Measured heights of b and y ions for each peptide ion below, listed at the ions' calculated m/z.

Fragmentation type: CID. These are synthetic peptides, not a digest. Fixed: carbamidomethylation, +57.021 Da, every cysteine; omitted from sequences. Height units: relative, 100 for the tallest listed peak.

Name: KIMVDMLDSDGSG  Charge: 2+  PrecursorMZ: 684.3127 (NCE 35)
220.093/3 y3
242.186/4 b2
335.120/4 y4
373.227/11 b3
416.227/1 b7 2+
422.152/11 y5
472.295/42 b4
473.740/1 b8 2+
517.256/2 b9 2+
537.179/47 y6
574.770/6 b10 2+
587.322/24 b5
603.281/13 b11 2+
646.797/83 b12 2+
650.263/32 y7
718.363/39 b6
781.303/17 y8
831.447/100 b7
896.330/40 y9
946.474/41 b8
995.399/20 y10
1033.506/16 b9
1126.439/11 y11
1148.533/23 b10
1205.554/18 b11
1239.523/1 y12

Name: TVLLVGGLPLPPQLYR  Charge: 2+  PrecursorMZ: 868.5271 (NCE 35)
314.207/1 b3
338.182/1 y2
427.292/2 b4
451.266/1 y3
492.287/1 y8 2+
526.360/3 b5
577.340/1 y10 2+
579.325/1 y4
583.381/1 b6
640.403/6 b7
655.385/2 y12 2+
676.378/1 y5
711.927/1 y13 2+
753.487/40 b8
768.469/2 y14 2+
773.430/40 y6
850.540/4 b9
886.515/1 y7
963.624/18 b10
983.567/100 y8
1060.677/1 b11
1096.651/3 y9
1153.673/6 y10
1157.729/1 b12
1210.694/16 y11
1285.788/1 b13
1309.763/3 y12
1398.872/2 b14
1422.847/1 y13
1535.931/1 y14
1561.935/1 b15

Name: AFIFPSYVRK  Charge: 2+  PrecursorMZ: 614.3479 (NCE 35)
219.113/15 b2
303.214/1 y2
326.692/1 y5 2+
332.197/29 b3
375.219/12 y6 2+
402.282/1 y3
448.753/30 y7 2+
479.265/7 b4
505.295/27 y8 2+
541.295/1 b9 2+
565.346/2 y4
576.318/2 b5
578.829/5 y9 2+
652.378/6 y5
663.350/1 b6
749.430/100 y6
826.413/1 b7
896.499/37 y7
925.482/1 b8
1009.583/9 y8
1081.583/2 b9
1156.651/1 y9

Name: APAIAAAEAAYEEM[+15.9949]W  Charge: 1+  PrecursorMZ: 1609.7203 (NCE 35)
481.175/1 y3
495.293/6 b6
566.330/7 b7
610.218/1 y4
695.372/36 b8
766.409/61 b9
773.281/8 y5
837.446/54 b10
844.318/5 y6
915.355/12 y7
1000.510/57 b11
1044.398/10 y8
1115.435/11 y9
1129.552/61 b12
1186.472/10 y10
1257.509/8 y11
1258.595/69 b13
1370.593/5 y12
1405.630/100 b14
1441.630/3 y13
1538.683/2 y14

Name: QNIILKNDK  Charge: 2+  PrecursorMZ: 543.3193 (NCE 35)
243.109/21 b2
262.140/8 y2
309.184/1 y5 2+
356.193/33 b3
365.727/4 y6 2+
376.183/33 y3
412.753/1 b7 2+
422.269/9 y7 2+
469.277/17 b4
470.267/30 b8 2+
479.290/16 y8 2+
504.278/53 y4
582.361/9 b5
617.362/79 y5
710.456/4 b6
730.446/100 y6
824.499/3 b7
843.530/46 y7
939.526/29 b8
957.573/11 y8